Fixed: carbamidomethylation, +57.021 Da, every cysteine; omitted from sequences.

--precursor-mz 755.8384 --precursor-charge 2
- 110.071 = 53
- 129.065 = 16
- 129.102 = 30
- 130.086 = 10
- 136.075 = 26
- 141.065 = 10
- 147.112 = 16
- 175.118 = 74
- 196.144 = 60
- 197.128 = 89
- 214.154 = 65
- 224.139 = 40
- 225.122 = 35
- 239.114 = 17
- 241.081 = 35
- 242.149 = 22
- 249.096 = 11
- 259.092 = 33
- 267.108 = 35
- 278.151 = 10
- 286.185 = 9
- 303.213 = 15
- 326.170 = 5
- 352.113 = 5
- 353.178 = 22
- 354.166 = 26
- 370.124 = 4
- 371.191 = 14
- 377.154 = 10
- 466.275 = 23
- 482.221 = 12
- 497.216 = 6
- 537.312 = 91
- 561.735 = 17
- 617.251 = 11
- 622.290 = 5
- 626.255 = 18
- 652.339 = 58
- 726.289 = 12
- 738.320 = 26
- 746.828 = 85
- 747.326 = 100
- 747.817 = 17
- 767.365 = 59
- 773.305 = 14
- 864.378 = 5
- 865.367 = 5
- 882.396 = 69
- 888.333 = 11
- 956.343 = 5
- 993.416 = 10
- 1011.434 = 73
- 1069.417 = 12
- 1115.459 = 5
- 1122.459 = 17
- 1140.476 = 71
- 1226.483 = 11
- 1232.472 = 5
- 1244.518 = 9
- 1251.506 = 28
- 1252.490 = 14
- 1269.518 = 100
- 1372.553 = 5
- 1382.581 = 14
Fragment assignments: y1 +R (175.118) | y2 +K (303.213) | y3 +Y (466.275) | y4 +A (537.312) | y5 +D (652.339) | y6 +D (767.365) | y7 +D (882.396) | y8 +E (1011.434) | y9 +E (1140.476) | y10 +E (1269.518) | b2 +QL (242.149) | b3 +E (371.191) | y2-NH3 (286.185) | y7-H2O (864.378) | y7-NH3 (865.367) | y8-H2O (993.416) | y8-H2O(2+) (497.216) | y9-H2O (1122.459) | y9-H2O(2+) (561.735) | y10-H2O (1251.506) | y10-NH3 (1252.490) | y10-H2O(2+) (626.255) | b2-H2O (224.139) | b2-NH3 (225.122) | b3-H2O (353.178) | b3-NH3 (354.166) | b4-H2O (482.221) | b6-H2O (726.289) | b8-H2O (956.343) | a2 (214.154) | precursor-H2O(2+) (746.828) | precursor-NH3(2+) (747.326) | int(EE-H2O) (241.081) | int(EE) (259.092) | Imm-Y (136.075)
Interpretation: QLEEEDDDAYKR
Match probability: 99%
Also possible: -
Molecular formula: C62H95N17O27
Theoretical neutral mass: 1509.6583 Da
Share of listed intensity explained: 71%
Bonds covered: 10 of 11
Observed mass: 1509.662 Da
Residues whose order the peaks leave open: Q1-L2

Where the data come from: The sample was obtained from Mytilus edulis. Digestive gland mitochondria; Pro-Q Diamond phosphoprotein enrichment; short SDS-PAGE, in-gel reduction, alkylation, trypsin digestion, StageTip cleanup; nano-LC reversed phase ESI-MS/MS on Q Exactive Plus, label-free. Experimental condition: material: digestive gland mitochondria; extract: phosphoprotein enrichment; treatment: normoxic control. Digest: trypsin.